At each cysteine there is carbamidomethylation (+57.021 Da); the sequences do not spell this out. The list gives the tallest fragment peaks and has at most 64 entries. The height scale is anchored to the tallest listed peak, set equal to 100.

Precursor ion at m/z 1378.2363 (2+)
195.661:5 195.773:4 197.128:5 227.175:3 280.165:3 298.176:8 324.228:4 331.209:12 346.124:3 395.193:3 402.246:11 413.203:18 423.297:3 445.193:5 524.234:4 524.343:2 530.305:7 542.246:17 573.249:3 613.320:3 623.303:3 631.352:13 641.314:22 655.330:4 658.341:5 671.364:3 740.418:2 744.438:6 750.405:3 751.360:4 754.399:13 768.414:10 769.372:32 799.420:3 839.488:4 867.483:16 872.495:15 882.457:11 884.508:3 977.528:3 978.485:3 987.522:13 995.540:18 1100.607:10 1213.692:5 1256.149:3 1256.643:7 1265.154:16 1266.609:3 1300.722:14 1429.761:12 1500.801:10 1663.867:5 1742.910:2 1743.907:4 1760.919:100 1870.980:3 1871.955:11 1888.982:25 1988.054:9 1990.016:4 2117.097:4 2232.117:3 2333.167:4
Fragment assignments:
| m/z | ion |
|---|---|
| 331.209 | y3 |
| 402.246 | y4 |
| 530.305 | y5 |
| 631.352 | y6 |
| 744.438 | y7 |
| 872.495 | y8 |
| 987.522 | y9 |
| 1100.607 | y10 |
| 1213.692 | y11 |
| 1300.722 | y12 |
| 1429.761 | y13 |
| 1500.801 | y14 |
| 1663.867 | y15 |
| 1760.919 | y16 |
| 1888.982 | y17 |
| 1988.054 | y18 |
| 2117.097 | y19 |
| 2232.117 | y20 |
| 2333.167 | y21 |
| 1265.154 | y23^2 |
| 227.175 | b2 |
| 324.228 | b3 |
| 423.297 | b4 |
| 524.343 | b5 |
| 768.414 | b7 |
| 867.483 | b8 |
| 995.540 | b9 |
| 1742.910 | y16-H2O |
| 1743.907 | y16-NH3 |
| 1870.980 | y17-H2O |
| 1871.955 | y17-NH3 |
| 1256.149 | y23-H2O^2 |
| 1256.643 | y23-NH3^2 |
| 750.405 | b7-H2O |
| 977.528 | b9-H2O |
| 740.418 | a7 |
| 839.488 | a8 |
| 197.128 | int(PV) |
| 280.165 | int(PVT-H2O) |
| 298.176 | int(PVT) |
| 346.124 | int(TDE) |
| 413.203 | int(PVTD) |
| 445.193 | int(VTDE) |
| 542.246 | int(PVTDE) |
| 641.314 | int(PVTDEV) |
Top candidate: LLPVTDEVQPYAESLLDQLTQAGVR
How sure: very high, 99%
PTMs: none | Elemental formula: C122H199N31O41 | Calculated monoisotopic mass: 2754.4440 Da | Mass error: +5.1 ppm | Intensity explained: 81% | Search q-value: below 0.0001 | Observed mass: 2754.458 Da

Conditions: The sample: organism: Synechococcus; treatment: cyanophage infection. For digestion, trypsin was used. The instrument was Q Exactive, and the fragmentation method was HCD.